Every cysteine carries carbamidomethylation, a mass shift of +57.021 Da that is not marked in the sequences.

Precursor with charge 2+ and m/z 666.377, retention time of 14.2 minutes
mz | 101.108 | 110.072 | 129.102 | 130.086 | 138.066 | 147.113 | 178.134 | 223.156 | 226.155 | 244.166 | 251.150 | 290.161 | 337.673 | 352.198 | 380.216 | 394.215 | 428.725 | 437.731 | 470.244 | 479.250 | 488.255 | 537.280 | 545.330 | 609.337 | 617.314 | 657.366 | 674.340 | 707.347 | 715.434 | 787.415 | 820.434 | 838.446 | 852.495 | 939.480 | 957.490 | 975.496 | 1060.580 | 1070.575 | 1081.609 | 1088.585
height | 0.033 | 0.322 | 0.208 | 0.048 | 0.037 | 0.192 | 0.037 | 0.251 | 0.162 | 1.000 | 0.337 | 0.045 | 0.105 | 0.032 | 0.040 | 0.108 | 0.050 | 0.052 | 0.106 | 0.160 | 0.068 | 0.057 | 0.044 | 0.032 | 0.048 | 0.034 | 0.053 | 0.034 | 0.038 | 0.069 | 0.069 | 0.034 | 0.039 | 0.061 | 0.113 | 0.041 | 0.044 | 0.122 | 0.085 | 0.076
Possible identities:
* HLTQHGISTIPK - firm, 99%
Modified residues: none | Formula: C59H98N18O17 | Monoisotopic mass: 1330.7357 Da | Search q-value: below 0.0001 | Measured neutral mass: 1330.739 Da
Assignments: 101.108 imm K, 110.072 imm H, 129.102 y(1)-H2O, 130.086 y(1)-NH3, 147.113 y(1), 223.156 a(2), 226.155 y(2)-H2O, 244.166 y(2), 251.150 b(2), 337.673 b(6) 2+, 352.198 b(3), 394.215 b(7) 2+, 428.725 b(8)-H2O 2+, 437.731 b(8) 2+, 479.250 b(9)-H2O 2+, 488.255 b(9) 2+, 545.330 y(5), 617.314 b(5), 657.366 p-H2O 2+, 674.340 b(6), 715.434 y(7), 787.415 b(7), 852.495 y(8), 957.490 b(9)-H2O, 975.496 b(9), 1070.575 b(10)-H2O, 1081.609 y(10), 1088.585 b(10)

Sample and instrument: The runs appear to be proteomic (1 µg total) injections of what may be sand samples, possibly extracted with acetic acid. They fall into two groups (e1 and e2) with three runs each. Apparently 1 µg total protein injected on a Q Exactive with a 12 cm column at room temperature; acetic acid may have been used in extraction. Enzyme: trypsin. Fragmentation method: HCD.